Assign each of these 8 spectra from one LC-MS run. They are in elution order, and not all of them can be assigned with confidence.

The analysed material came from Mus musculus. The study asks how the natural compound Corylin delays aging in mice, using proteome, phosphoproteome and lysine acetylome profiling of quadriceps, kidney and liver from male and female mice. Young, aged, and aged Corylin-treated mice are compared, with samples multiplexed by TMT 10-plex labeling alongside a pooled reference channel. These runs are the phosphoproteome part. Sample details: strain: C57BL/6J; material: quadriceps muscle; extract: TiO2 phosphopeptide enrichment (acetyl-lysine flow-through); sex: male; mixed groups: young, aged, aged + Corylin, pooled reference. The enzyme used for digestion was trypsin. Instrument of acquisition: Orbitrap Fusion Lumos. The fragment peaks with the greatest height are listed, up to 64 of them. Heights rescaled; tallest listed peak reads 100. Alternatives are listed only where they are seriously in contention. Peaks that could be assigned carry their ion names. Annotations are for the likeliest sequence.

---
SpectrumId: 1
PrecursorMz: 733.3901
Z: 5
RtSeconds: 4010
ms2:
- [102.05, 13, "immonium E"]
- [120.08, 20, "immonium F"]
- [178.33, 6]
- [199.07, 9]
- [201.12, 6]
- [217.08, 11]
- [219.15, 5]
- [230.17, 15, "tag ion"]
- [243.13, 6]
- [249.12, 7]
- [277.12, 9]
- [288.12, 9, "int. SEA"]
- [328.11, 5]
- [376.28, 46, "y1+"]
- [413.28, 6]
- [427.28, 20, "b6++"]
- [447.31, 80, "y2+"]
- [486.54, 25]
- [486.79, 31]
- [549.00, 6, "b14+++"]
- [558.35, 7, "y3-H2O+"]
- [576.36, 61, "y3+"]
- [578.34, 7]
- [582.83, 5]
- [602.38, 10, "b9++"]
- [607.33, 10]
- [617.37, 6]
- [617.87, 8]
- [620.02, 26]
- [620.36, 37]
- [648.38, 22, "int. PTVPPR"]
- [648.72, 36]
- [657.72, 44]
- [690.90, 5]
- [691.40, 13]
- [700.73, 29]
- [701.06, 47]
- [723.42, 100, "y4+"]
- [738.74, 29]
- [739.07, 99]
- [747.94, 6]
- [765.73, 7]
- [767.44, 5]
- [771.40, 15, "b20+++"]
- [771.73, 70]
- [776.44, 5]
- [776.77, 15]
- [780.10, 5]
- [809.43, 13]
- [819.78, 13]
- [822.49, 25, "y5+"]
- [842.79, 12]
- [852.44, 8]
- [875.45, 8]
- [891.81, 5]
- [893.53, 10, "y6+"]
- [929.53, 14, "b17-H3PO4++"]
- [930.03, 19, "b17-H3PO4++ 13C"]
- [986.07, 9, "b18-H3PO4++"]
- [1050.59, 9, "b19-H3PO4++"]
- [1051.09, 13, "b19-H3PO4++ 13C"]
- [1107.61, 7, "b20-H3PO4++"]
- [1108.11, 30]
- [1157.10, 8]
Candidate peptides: {"[+229.1629]-ARVPTVPPRPGSSLS[+79.9663]GSIENLESEAVFEAK[+229.1629]": "35%", "[+229.1629]-ARVPTVPPRPGSSLSGS[+79.9663]IENLESEAVFEAK[+229.1629]": "20%", "[+229.1629]-ARVPTVPPRPGSS[+79.9663]LSGSIENLESEAVFEAK[+229.1629]": "15%", "[+229.1629]-ARVPTVPPRPGS[+79.9663]SLSGSIENLESEAVFEAK[+229.1629]": "15%"}
Positional isomers that this scan does not fully resolve.

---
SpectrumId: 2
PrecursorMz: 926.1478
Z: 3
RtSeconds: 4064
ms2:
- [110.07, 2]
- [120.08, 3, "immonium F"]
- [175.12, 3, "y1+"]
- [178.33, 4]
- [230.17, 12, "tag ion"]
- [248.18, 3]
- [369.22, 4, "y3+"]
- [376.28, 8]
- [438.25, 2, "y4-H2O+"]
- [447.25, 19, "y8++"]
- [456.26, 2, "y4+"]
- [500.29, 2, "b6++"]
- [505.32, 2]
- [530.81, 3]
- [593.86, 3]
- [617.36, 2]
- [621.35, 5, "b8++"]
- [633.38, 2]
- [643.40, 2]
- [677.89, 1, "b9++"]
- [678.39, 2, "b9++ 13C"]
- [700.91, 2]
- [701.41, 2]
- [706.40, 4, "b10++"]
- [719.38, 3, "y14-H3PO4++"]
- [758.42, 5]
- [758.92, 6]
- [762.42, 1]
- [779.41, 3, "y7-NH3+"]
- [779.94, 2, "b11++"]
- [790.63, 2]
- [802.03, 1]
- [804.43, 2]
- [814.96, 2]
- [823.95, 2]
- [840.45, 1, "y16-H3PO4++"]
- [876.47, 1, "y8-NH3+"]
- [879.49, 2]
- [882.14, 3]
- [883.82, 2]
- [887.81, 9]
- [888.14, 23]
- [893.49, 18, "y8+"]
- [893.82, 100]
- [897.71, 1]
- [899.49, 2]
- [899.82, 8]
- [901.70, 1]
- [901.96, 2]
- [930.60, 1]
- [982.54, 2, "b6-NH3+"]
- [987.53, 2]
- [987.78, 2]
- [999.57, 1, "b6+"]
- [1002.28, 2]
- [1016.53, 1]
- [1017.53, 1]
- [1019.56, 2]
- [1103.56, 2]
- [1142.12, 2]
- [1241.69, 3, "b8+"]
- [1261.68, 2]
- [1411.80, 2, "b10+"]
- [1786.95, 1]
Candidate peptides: {"[+229.1629]-LRLEEELELGFSAS[+79.9663]PPSRSPPR": "85%"}
Monoisotopic mass: 2775.4159 Da | Mass error: +2.0 ppm | Matched intensity: 30% | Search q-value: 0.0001
Probable co-eluting peptide: [+229.1629]-TK[+229.1629]LEQQVDDLEGSLEQEK[+229.1629], 3+, precursor 926.18. Ions: y1+ (376.28), y2+ (505.32), y3+ (633.38), b4+ (930.60), y7+ (1019.56), y9+ (1261.68)

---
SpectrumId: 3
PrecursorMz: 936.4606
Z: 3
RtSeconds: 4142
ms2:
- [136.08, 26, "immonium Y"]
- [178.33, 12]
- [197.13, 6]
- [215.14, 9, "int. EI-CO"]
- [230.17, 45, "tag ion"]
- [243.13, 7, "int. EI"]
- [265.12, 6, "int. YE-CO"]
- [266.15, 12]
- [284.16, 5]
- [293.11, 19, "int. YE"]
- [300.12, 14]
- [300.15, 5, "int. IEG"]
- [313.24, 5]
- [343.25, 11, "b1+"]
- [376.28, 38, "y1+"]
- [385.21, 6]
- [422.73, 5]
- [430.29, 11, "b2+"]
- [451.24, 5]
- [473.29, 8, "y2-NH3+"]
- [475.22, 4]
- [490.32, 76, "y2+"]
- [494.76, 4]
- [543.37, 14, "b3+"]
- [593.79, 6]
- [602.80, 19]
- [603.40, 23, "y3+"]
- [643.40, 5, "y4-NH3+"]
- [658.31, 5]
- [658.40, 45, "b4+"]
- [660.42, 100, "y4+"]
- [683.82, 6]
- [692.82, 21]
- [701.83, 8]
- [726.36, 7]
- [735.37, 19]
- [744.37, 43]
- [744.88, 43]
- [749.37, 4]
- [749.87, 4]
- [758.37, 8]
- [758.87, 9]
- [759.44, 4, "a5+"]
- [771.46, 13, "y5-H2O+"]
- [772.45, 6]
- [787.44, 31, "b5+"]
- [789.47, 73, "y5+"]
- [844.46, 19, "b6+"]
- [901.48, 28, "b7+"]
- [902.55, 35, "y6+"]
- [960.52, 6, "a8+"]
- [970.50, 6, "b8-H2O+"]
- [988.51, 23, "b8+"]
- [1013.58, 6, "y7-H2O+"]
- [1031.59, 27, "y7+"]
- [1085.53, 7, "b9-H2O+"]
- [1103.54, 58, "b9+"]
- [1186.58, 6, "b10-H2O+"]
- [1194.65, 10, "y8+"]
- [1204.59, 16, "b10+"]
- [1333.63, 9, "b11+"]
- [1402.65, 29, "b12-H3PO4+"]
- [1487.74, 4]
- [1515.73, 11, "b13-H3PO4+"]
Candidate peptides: {"[+229.1629]-LSLDEGGSDTES[+79.9663]LYEIEGLNK[+229.1629]": "99%"}
Monoisotopic mass: 2806.3567 Da | Mass error: +1.2 ppm | Matched intensity: 75% | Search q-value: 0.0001

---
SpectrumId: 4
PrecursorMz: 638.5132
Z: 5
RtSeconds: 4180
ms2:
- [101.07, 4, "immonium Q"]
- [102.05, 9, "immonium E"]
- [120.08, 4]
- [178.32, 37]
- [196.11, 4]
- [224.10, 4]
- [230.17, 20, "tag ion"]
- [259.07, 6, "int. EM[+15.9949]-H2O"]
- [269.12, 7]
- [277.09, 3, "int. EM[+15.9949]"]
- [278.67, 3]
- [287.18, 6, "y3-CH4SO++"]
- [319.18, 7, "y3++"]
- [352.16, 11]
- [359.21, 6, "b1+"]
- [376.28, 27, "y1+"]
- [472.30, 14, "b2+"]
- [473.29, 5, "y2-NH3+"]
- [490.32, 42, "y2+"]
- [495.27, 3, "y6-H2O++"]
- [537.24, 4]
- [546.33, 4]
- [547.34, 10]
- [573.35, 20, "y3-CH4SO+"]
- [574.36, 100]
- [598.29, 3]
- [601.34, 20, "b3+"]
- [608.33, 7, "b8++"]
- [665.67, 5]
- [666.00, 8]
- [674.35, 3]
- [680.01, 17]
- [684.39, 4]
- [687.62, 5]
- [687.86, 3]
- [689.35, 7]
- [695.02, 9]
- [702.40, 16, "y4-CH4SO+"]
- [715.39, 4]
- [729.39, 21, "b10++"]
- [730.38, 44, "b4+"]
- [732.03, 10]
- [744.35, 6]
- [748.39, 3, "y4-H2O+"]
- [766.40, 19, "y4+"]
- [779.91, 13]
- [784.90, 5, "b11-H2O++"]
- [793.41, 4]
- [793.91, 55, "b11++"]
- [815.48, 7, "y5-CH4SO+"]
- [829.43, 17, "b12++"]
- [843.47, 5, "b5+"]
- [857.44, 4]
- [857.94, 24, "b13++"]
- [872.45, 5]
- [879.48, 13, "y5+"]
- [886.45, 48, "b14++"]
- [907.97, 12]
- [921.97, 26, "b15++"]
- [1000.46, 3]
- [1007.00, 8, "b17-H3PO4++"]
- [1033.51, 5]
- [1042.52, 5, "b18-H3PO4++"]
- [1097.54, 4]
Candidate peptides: {"[+229.1629]-ELEEISERLEEAGGATS[+79.9663]AQIEM[+15.9949]NK[+229.1629]": "65%", "[+229.1629]-ELEEISERLEEAGGAT[+79.9663]SAQIEM[+15.9949]NK[+229.1629]": "30%"}
Positional isomers that this scan does not fully resolve.

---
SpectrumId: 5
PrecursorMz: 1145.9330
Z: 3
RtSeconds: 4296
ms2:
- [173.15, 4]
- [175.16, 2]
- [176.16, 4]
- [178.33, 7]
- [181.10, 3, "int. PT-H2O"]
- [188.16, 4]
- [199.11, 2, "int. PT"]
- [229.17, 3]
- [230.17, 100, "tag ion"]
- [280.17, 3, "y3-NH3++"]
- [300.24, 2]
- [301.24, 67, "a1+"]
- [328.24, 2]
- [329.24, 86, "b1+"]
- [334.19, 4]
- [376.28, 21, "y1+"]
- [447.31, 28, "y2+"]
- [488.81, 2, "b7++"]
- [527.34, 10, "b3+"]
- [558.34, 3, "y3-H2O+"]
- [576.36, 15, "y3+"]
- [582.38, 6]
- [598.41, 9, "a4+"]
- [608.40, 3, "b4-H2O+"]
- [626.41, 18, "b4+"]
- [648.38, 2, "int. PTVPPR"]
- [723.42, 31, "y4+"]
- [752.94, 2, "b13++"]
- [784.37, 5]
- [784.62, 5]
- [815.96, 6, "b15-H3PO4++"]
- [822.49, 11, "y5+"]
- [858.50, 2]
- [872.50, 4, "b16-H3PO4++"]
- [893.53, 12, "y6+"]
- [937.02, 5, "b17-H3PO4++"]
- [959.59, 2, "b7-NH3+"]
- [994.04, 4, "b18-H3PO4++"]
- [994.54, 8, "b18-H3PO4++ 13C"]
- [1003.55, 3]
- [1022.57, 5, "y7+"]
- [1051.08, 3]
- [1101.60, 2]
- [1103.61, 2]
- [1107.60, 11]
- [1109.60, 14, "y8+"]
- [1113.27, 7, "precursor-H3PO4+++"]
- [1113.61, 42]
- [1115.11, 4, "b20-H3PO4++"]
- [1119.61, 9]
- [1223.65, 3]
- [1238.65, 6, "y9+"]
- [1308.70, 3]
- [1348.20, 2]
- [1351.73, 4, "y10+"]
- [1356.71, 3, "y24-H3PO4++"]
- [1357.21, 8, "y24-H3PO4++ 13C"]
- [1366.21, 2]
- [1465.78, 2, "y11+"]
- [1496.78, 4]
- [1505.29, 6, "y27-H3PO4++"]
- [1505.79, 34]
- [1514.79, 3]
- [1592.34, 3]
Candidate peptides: {"[+229.1629]-VPTVPPRPGSSLSGS[+79.9663]IENLESEAVFEAK[+229.1629]": "85%", "[+229.1629]-VPTVPPRPGSSLS[+79.9663]GSIENLESEAVFEAK[+229.1629]": "5%"}
Positional isomers that this scan does not fully resolve.
Monoisotopic mass: 3434.7740 Da | Mass error: +0.9 ppm | Matched intensity: 74% | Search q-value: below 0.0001

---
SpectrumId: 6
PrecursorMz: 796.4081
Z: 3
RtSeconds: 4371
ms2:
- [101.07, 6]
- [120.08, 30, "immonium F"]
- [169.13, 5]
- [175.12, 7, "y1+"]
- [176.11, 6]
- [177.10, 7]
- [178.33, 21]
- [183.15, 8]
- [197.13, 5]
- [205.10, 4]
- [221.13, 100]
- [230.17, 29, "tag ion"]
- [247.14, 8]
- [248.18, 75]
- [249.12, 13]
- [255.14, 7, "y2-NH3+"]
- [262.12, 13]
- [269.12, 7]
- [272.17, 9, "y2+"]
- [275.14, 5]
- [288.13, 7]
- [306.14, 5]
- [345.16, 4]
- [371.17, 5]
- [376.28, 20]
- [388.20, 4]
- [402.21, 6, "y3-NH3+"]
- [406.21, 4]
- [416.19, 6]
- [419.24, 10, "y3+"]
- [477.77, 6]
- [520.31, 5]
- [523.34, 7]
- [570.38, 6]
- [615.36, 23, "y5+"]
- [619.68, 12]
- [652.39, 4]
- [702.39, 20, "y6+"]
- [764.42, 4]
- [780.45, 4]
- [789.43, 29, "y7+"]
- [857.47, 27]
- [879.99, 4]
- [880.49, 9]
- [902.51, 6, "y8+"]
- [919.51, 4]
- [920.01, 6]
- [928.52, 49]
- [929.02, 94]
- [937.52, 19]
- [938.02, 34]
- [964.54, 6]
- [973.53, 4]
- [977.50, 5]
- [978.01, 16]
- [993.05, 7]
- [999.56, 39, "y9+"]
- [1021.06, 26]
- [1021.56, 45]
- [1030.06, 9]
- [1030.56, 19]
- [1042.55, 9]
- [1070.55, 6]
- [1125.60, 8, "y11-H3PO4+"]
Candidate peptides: {"[+229.1629]-TFGGAPGFSLGS[+79.9663]PLSSPVFPR": "75%", "[+229.1629]-TFGGAPGFS[+79.9663]LGSPLSSPVFPR": "15%"}
Positional isomers that this scan does not fully resolve.

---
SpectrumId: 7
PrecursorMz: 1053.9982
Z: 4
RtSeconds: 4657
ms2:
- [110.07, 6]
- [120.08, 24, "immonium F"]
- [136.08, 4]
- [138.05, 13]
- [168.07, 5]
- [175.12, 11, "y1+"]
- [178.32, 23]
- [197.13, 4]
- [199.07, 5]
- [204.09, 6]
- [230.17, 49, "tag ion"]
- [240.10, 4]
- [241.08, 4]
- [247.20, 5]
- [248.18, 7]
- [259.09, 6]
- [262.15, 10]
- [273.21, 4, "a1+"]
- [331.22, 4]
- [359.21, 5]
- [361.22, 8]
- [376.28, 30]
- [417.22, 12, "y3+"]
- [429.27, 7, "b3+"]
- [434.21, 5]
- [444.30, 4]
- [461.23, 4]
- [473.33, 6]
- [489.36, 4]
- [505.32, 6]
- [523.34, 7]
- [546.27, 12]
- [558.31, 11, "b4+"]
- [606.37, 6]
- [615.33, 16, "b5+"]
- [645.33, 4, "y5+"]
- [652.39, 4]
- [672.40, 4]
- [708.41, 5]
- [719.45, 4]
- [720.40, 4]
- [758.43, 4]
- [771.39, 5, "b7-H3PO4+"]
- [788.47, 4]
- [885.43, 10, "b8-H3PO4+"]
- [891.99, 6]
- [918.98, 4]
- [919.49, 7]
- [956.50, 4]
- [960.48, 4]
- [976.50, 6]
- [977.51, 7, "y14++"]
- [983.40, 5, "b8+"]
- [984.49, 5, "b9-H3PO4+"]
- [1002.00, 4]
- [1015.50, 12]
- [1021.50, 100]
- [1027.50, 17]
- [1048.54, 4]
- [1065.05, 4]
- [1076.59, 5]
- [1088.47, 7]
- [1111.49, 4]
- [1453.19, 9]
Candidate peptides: {"[+229.1629]-AGAEGS[+79.9663]SNVFS[+79.9663]MFDQTQIQEFK[+229.1629]EAFTVIDQNR": "30%", "[+229.1629]-AGAEGSS[+79.9663]NVFS[+79.9663]MFDQTQIQEFK[+229.1629]EAFTVIDQNR": "25%", "[+229.1629]-AGAEGS[+79.9663]SNVFSMFDQT[+79.9663]QIQEFK[+229.1629]EAFTVIDQNR": "10%", "[+229.1629]-AGAEGSS[+79.9663]NVFSMFDQT[+79.9663]QIQEFK[+229.1629]EAFTVIDQNR": "10%"}
Positional isomers that this scan does not fully resolve.

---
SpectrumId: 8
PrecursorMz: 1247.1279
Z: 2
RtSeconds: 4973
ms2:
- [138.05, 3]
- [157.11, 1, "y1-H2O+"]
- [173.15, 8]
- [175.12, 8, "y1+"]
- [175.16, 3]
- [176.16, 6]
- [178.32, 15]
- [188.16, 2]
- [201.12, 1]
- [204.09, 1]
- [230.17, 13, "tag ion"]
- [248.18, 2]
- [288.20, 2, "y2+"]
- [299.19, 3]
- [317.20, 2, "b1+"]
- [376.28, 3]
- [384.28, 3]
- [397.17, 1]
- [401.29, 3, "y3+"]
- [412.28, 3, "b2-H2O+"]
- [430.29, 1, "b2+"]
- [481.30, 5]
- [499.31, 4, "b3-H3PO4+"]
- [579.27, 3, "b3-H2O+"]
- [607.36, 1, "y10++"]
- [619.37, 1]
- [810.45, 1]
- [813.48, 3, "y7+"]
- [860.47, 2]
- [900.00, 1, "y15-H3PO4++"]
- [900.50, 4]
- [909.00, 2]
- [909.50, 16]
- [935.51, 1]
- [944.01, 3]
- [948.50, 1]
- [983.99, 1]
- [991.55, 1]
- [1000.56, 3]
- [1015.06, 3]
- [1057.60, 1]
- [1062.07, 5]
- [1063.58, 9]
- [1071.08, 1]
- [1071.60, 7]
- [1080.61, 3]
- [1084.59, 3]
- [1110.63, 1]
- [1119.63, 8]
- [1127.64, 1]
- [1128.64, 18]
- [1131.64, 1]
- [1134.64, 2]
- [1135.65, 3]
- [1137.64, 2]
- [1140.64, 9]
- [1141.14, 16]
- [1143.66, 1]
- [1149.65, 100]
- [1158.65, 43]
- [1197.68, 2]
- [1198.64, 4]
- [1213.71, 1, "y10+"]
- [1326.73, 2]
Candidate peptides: {"[+229.1629]-SLS[+79.9663]PT[+79.9663]YIELMRPVSELIR": "25%", "[+229.1629]-S[+79.9663]LS[+79.9663]PTYIELMRPVSELIR": "25%", "[+229.1629]-SLS[+79.9663]PTY[+79.9663]IELMRPVSELIR": "15%", "[+229.1629]-S[+79.9663]LSPT[+79.9663]YIELMRPVSELIR": "5%"}
Positional isomers that this scan does not fully resolve.